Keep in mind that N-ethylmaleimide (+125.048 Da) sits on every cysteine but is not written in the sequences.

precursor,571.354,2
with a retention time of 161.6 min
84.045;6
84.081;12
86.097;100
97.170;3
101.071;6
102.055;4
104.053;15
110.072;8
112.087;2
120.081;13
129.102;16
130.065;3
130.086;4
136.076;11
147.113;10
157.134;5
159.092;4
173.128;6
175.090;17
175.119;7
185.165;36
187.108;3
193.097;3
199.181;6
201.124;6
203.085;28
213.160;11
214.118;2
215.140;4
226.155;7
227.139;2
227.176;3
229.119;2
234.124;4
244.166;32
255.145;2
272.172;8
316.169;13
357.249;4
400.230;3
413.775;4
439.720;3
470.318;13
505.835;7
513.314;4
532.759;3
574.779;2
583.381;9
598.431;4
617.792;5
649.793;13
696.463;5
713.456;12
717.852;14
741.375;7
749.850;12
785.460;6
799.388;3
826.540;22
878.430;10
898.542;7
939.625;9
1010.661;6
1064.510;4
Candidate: MAILDKLLPK (prob. 99%)
Modified residues: none
Theoretical neutral mass: 1140.6941 Da
Explained intensity: 60%
Bonds covered: 8 of 9
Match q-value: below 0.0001
Species: Drosophila melanogaster
Order not shown by the fragments: K6-L7
Assignments: immonium K-NH3 (84.081), immonium L/I (86.097), immonium M (104.053), y1-H2O (129.102), y1-NH3 (130.086), y1 (147.113), a2 (175.090), int. IL-CO (199.181), int. LD-CO (201.124), b2 (203.085), y2-H2O (226.155), y2-NH3 (227.139), int. IL (227.176), int. LD (229.119), y2 (244.166), b3 (316.169), y3 (357.249), y7 2+ (413.775), y8 2+ (470.318), y9 2+ (505.835), y5 (598.431), y6 (713.456), b7 (785.460), y7 (826.540), b8 (898.542), y8 (939.625), y9 (1010.661)

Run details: Taxonomy: Drosophila melanogaster. Sample details: strain: S2R+; material: cells; genotype: control knockdown (lacZ dsRNA). The sample was digested using trypsin. The measurements used Q Exactive Plus as the mass spectrometer and HCD for fragmentation.